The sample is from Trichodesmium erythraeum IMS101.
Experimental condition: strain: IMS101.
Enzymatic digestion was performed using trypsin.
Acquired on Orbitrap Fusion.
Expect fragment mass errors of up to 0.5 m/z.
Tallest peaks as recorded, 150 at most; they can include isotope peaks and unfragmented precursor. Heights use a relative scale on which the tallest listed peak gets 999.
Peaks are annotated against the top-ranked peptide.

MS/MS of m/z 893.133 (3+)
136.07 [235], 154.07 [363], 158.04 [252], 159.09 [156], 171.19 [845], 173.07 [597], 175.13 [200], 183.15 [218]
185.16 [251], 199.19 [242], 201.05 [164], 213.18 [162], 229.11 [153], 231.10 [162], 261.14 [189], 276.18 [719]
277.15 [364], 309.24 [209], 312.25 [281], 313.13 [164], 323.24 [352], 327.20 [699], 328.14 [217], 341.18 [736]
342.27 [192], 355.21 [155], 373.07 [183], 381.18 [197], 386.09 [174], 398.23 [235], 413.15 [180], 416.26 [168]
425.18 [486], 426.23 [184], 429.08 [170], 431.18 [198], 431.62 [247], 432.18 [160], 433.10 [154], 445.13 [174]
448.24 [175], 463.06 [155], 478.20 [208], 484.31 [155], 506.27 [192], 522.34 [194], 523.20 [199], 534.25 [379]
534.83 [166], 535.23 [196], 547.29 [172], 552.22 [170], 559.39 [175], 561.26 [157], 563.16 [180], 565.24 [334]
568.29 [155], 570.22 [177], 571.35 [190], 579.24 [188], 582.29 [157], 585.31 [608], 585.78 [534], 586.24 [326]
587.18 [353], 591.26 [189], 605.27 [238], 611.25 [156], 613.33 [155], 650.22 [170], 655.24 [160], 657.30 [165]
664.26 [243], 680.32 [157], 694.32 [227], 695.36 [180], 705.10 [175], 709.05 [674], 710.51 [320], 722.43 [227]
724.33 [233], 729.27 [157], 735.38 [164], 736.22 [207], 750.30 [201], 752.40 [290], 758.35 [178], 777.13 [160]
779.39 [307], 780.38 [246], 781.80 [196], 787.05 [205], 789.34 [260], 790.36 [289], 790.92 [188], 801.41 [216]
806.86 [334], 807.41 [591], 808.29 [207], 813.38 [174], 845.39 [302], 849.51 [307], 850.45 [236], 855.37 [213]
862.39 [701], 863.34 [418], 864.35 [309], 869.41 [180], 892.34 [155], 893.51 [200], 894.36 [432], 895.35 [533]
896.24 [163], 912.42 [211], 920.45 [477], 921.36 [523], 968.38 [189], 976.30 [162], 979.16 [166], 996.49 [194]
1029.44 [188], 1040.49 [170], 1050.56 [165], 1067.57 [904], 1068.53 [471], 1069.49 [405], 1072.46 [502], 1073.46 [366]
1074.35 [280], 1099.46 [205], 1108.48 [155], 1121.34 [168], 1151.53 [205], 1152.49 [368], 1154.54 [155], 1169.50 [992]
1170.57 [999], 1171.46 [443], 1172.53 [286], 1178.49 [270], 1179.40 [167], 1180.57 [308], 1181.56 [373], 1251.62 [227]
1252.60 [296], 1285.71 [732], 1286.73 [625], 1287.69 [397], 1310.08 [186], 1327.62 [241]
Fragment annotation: 175.13 [y1 +R]; 276.18 [y2 +T]; 478.20 [y4 +SD]; 664.26 [y6 +GE]; 862.39 [y8 +PT]; 1072.46 [y10 +PL]; 1169.50 [y11 +P]; 585.31 [y11++]; 1327.62 [y13 +GT]; 522.34 [b5]; 579.24 [b6 +G]; 694.32 [b7 +D]; 807.41 [b8 +I]; 920.45 [b9 +L]; 1067.57 [b10 +F]; 534.25 [b10++]; 1180.57 [b11 +I]; 1251.62 [b12 +A]; 1151.53 [y11-H2O]; 561.26 [b6-H2O]; 808.29 [b8 iso1]; 863.34 [y8 iso1]; 1068.53 [b10 iso1]; 1073.46 [y10 iso1]
First choice: VGVEHGDILFIAVGTPPLPTGESDTR
Conf.: 0.99
Alternatives: none close
Mods: none; Chemical formula: C119H189N31O39; Theoretical neutral mass: 2676.3759 Da; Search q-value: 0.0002; Residues whose order the peaks leave open: V1-H5, G14-T15, P17-L18, P19-T20, G21-E22, S23-D24